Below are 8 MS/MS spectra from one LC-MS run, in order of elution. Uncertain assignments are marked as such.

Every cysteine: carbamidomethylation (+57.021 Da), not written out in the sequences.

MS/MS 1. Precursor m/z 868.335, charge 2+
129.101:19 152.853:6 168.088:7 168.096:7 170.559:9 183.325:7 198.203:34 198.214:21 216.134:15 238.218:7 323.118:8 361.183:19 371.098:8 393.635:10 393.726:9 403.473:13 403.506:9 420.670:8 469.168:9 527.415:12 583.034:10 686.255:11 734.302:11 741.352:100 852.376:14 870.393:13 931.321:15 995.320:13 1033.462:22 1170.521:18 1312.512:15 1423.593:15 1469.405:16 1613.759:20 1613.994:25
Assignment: CEM[Oxidation]EHYEPPADEGR
Conf.: 90%
PTMs: oxidation on M3
Intensity explained: 38%
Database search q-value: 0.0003
Explained peaks:
| m/z | ion |
|---|---|
| 361.183 | y3 |
| 741.352 | y7 |
| 852.376 | y8-H2O |
| 870.393 | y8 |
| 931.321 | b7-CH4SO |
| 995.320 | b7 |
| 1033.462 | y9 |
| 1170.521 | y10 |

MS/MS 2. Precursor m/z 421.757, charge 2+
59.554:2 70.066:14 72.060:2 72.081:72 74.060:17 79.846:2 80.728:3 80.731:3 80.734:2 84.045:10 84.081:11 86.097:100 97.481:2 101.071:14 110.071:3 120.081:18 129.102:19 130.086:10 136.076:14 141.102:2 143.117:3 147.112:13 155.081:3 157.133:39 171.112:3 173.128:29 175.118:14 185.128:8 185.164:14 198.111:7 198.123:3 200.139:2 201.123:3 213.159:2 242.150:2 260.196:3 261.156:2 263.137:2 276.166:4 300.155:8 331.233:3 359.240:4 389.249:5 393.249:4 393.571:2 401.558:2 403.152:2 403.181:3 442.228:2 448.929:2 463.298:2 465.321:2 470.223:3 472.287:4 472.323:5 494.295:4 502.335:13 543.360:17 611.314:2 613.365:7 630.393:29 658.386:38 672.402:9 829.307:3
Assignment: AIDALIAR
Conf.: 98%
PTMs: none
Intensity explained: 36%
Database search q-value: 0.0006
Explained peaks:
| m/z | ion |
|---|---|
| 86.097 | imm(L/I) |
| 157.133 | a2 |
| 175.118 | y1 |
| 185.128 | b2 |
| 300.155 | b3 |
| 359.240 | y3 |
| 472.323 | y4 |
| 543.360 | y5 |
| 658.386 | y6 |

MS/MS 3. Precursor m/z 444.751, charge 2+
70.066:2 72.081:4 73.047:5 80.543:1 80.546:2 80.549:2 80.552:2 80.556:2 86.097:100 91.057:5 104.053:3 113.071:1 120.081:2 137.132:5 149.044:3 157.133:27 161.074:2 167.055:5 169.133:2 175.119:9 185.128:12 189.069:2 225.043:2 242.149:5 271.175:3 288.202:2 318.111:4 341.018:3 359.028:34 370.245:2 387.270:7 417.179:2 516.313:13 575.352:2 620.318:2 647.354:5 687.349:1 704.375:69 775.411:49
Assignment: IAGMEVLR
Conf.: 99%
PTMs: none
Intensity explained: 79%
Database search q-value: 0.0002
Explained peaks:
| m/z | ion |
|---|---|
| 72.081 | imm(V) |
| 86.097 | imm(L/I) |
| 104.053 | imm(M) |
| 157.133 | a2 |
| 161.074 | int(GM-CO) |
| 175.119 | y1 |
| 185.128 | b2 |
| 189.069 | int(GM) |
| 242.149 | b3 |
| 271.175 | y2-NH3 |
| 288.202 | y2 |
| 318.111 | int(GME) |
| 370.245 | y3-NH3 |
| 387.270 | y3 |
| 417.179 | int(GMEV) |
| 516.313 | y4 |
| 647.354 | y5 |
| 687.349 | y6-NH3 |
| 704.375 | y6 |
| 775.411 | y7 |

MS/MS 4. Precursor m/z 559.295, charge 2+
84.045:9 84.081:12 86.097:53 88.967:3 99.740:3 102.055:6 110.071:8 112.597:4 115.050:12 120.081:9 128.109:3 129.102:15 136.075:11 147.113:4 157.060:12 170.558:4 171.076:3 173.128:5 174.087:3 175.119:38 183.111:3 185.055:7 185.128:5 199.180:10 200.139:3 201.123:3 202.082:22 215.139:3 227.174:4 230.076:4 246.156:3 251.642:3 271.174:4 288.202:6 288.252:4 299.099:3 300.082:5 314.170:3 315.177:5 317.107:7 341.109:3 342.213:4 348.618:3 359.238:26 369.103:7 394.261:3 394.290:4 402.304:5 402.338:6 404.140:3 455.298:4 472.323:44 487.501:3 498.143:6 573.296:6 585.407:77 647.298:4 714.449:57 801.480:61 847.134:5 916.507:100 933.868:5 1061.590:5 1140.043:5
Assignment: SNDSELIALR
Conf.: 99%
PTMs: none
Intensity explained: 73%
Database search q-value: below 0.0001
Explained peaks:
| m/z | ion |
|---|---|
| 84.045 | imm(E-H2O) |
| 86.097 | imm(L/I) |
| 102.055 | imm(E) |
| 174.087 | a2 |
| 175.119 | y1 |
| 185.055 | b2-NH3 |
| 185.128 | int(IA) |
| 199.180 | int(LI-CO) |
| 202.082 | b2 |
| 227.174 | int(LI) |
| 230.076 | int(ND) |
| 271.174 | y2-NH3 |
| 288.202 | y2 |
| 299.099 | b3-H2O |
| 300.082 | b3-NH3 |
| 317.107 | b3 |
| 342.213 | y3-NH3 |
| 359.238 | y3 |
| 404.140 | b4 |
| 455.298 | y4-NH3 |
| 472.323 | y4 |
| 585.407 | y5 |
| 714.449 | y6 |
| 801.480 | y7 |
| 916.507 | y8 |

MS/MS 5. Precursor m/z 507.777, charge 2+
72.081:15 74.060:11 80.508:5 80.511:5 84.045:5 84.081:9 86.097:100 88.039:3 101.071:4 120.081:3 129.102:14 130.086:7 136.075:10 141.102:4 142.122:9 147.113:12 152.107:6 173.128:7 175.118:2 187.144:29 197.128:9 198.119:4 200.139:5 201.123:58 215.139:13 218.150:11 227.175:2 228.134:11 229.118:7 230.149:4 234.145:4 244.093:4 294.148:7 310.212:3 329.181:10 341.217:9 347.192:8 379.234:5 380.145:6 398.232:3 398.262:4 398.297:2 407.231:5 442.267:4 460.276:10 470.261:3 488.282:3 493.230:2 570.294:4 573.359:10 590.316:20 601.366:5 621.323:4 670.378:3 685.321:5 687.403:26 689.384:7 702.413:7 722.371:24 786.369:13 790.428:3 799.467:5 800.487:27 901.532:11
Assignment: [Gln->pyro-Glu]-QLTVDQLSK
Conf.: 99%
PTMs: cyclisation to pyroglutamate on the N-terminus
Intensity explained: 37%
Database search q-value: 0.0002
Explained peaks:
| m/z | ion |
|---|---|
| 72.081 | imm(V) |
| 74.060 | imm(T) |
| 84.045 | a1 |
| 84.081 | imm(K-NH3) |
| 86.097 | imm(L/I) |
| 88.039 | imm(D) |
| 101.071 | imm(Q) |
| 129.102 | y1-H2O |
| 130.086 | y1-NH3 |
| 147.113 | y1 |
| 197.128 | a2 |
| 234.145 | y2 |
| 329.181 | int(QLS) |
| 407.231 | b4-H2O |
| 590.316 | y5 |
| 689.384 | y6 |
| 790.428 | y7 |
Likely also present: LTINILEAK [z=2] - b2 215.139, y2 218.150, y3 347.192, b4 442.267, y4 460.276, y5 573.359, y6 687.403, y7 800.487, y8 901.532

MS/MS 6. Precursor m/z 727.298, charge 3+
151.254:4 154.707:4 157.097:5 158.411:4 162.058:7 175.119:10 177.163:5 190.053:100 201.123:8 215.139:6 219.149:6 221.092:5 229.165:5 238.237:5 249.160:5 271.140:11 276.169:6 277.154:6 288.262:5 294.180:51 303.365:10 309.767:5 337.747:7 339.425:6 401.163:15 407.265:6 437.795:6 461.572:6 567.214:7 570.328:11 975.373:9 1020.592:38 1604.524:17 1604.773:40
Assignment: [Acetyl]-M[Oxidation]YGGSM[Oxidation]SGKDDEYDYLFK
Conf.: 60%
Explained peaks:
| m/z | ion |
|---|---|
| 162.058 | a1 |
| 190.053 | b1 |
| 221.092 | int(YG) |
| 276.169 | y2-H2O |
| 277.154 | y2-NH3 |
| 294.180 | y2 |
| 407.265 | y3 |
| 570.328 | y4 |

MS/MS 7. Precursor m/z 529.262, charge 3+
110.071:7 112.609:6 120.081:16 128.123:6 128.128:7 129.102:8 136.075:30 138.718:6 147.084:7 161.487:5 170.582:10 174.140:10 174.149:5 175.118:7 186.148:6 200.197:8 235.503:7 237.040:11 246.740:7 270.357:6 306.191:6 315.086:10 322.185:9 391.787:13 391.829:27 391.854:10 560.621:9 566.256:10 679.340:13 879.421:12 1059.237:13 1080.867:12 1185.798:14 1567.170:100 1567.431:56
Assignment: LYESTLAELDEFR
Conf.: 90%
PTMs: none
Intensity explained: 20%
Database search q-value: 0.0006
Explained peaks:
| m/z | ion |
|---|---|
| 120.081 | imm(F) |
| 136.075 | imm(Y) |
| 175.118 | y1 |
| 322.185 | y2 |
| 566.256 | y4 |
| 679.340 | y5 |
| 879.421 | y7 |

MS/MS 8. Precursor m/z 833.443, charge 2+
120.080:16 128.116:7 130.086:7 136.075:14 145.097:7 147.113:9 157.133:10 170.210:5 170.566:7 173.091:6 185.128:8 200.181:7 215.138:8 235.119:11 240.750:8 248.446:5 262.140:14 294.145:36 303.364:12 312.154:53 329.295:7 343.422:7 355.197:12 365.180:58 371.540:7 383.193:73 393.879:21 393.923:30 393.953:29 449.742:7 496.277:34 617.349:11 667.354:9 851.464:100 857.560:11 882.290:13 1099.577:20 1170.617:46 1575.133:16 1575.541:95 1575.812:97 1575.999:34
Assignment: [Gln->pyro-Glu]-QVTALATFPHLLEDK
Conf.: 99%
PTMs: cyclisation to pyroglutamate on the N-terminus
Intensity explained: 54%
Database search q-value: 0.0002
Explained peaks:
| m/z | ion |
|---|---|
| 120.080 | imm(F) |
| 130.086 | y1-NH3 |
| 145.097 | int(TA-CO) |
| 147.113 | y1 |
| 157.133 | int(AL-CO) |
| 173.091 | int(TA) |
| 185.128 | int(AL) |
| 235.119 | int(PH) |
| 262.140 | y2 |
| 294.145 | b3-H2O |
| 312.154 | b3 |
| 355.197 | a4 |
| 365.180 | b4-H2O |
| 383.193 | b4 |
| 496.277 | b5 |
| 617.349 | y5 |
| 851.464 | y7 |
| 1099.577 | y9 |
| 1170.617 | y10 |

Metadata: The sample analysed here came from Schistosoma mansoni. Conditions of this sample: material: esophageal fragment of adult worm; time: adult, 45 days after mouse infection. The enzyme used for digestion was trypsin. Instrument of acquisition: Q Exactive HF.